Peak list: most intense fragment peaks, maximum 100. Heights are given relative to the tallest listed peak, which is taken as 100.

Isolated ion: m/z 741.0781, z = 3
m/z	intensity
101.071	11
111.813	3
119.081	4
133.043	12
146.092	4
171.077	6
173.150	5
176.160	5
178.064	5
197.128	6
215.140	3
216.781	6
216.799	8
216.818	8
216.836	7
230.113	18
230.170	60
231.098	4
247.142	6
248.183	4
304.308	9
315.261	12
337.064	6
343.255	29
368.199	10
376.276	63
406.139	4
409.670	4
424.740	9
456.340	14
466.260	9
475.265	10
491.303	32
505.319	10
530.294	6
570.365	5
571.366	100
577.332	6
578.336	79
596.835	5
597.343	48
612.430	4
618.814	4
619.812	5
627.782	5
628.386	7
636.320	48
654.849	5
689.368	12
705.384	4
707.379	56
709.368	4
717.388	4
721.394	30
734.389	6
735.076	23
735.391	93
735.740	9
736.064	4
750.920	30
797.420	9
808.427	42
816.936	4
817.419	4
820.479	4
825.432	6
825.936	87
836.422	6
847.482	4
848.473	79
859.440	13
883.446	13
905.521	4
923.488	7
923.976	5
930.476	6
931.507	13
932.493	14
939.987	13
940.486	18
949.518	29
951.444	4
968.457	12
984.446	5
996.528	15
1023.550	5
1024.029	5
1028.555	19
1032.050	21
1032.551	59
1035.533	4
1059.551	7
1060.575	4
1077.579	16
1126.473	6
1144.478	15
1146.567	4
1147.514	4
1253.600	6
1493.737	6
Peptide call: (tmt)-LLDGPSTDK(tmt)DSEEK(tmt)
Confidence: confident, 99%
Intensity explained: 39% | Bonds covered: 11 of 13 | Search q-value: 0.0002 | From protein: Transcription elongation factor A protein 1 (Tcea1, Q4KLL0) | Position in protein: 76-89 | Taxon: Rattus norvegicus | Order not fixed by the main ion series: P5-S6, S11-E12
Annotation:
230.17	intact tag
315.26	a1
343.26	b1
376.28	y1
456.34	b2
505.32	y2
571.37	b3
597.34	y6 2+
628.39	b4
654.85	y7 2+
689.37	int(TDK(tmt)D)
705.38	y8 2+
721.39	y4
735.08	p-H2O 3+
750.92	b10 2+
797.42	y10 2+
816.94	y11-H2O 2+
817.42	y11-NH3 2+
825.94	y11 2+
836.42	y5
883.45	y12 2+
923.49	b13 2+
939.99	y13 2+
940.49	y13 2+ 13C
1028.56	b8

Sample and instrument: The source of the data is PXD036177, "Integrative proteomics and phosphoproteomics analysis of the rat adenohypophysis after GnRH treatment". The sample derives from Rattus norvegicus. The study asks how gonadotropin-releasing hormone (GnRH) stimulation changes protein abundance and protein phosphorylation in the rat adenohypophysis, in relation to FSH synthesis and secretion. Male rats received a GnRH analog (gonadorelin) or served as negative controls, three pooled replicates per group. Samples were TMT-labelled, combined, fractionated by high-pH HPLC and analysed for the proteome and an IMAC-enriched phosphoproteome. Sample details: material: adenohypophysis; multiplexed conditions: negative control and GnRH (gonadorelin) treated. The protein sample was treated with trypsin for digestion. Fragment spectra were generated by HCD and measured on Q Exactive HF.